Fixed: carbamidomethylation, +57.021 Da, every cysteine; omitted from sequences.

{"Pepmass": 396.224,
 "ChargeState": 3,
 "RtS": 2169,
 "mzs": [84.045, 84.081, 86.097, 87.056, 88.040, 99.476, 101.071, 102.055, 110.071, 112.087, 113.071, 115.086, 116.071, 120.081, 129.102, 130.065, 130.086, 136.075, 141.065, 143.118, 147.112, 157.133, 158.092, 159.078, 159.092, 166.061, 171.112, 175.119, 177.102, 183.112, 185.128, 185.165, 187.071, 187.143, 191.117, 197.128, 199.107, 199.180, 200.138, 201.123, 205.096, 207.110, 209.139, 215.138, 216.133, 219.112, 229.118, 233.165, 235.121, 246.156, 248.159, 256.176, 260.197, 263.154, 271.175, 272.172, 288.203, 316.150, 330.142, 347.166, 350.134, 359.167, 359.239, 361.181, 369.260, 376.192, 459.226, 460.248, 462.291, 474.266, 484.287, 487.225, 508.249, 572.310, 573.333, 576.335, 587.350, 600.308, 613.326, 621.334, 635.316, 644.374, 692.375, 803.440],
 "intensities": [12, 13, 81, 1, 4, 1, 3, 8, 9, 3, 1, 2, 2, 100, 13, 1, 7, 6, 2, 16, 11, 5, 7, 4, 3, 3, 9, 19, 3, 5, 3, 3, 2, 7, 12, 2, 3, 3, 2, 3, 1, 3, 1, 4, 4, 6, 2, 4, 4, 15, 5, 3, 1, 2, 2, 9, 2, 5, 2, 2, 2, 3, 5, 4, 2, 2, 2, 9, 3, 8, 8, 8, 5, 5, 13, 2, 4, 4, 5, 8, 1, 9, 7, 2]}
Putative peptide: SRDQILDALR (almost certain, 99%)
Mods: none
Explained intensity: 29%
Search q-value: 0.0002
Species: Phaeodactylum tricornutum
Precursor neutral mass: 1185.650 Da
Order not fixed by the main ion series: S1-D3
Assignments: [(175.119, "y1"), (288.203, "y2"), (359.239, "y3"), (474.266, "y4"), (587.350, "y5"), (359.167, "b3"), (487.225, "b4"), (600.308, "b5"), (158.092, "y1-NH3"), (271.175, "y2-NH3"), (572.310, "a5"), (84.045, "Q-NH3 immonium"), (86.097, "L/I immonium"), (88.040, "D immonium"), (101.071, "Q immonium"), (112.087, "R-NH3 immonium")]

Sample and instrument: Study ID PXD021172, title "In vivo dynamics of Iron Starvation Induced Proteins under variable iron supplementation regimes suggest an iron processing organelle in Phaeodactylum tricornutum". Source species: Phaeodactylum tricornutum. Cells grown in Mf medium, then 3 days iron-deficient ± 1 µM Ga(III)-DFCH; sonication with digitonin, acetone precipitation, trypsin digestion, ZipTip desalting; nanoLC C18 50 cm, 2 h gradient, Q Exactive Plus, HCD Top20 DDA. Conditions of this sample: material: cells. The digestion used trypsin. Instrument used: Q Exactive Plus.